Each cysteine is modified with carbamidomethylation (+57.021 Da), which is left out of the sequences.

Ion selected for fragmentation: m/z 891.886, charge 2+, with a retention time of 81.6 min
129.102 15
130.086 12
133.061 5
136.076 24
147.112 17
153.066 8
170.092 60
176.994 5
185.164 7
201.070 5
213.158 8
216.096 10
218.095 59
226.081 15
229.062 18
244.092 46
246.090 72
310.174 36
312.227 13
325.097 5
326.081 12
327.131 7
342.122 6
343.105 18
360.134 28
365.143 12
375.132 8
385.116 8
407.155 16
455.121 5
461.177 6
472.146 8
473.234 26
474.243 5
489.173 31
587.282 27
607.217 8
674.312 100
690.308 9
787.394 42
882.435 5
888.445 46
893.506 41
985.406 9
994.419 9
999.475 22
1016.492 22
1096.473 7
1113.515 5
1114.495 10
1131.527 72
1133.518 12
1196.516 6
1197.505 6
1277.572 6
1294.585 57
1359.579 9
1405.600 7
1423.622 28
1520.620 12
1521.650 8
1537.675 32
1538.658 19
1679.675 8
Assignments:
mz,ion
147.112,y1
310.174,y2
473.234,y3
587.282,y4
674.312,y5
787.394,y6
888.445,y7
1016.492,y8
1131.527,y9
1294.585,y10
1423.622,y11
1537.675,y12
246.090,b2
360.134,b3
489.173,b4
129.102,y1-H2O
130.086,y1-NH3
999.475,y8-NH3
1113.515,y9-H2O
1114.495,y9-NH3
1277.572,y10-NH3
229.062,b2-NH3
342.122,b3-H2O
343.105,b3-NH3
472.146,b4-NH3
218.095,a2
461.177,a4
216.096,int. NE-CO
226.081,int. NE-H2O
244.092,int. NE
327.131,int. YY
365.143,int. SNY
375.132,int. MNE
407.155,int. NEY
136.076,Imm-Y
Likeliest peptide: NMNEYDQTISNYYK, secure
Formula: C77H111N19O28S; Monoisotopic mass: 1781.7567 Da; Bond coverage: 12 of 13; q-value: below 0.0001; Source protein: NfrA (BATR1942_16965, A0ABM5M2L0); Order taken from the database: N1-M2

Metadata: The sample analysed here came from Bacillus atrophaeus ATCC 9372. Conditions of this sample: strain: ATCC 9372; material: spores; extract: SDS-PAGE single band, trypsin digest. Protein cleavage by trypsin. What were the spectra measured on? Q Exactive HF.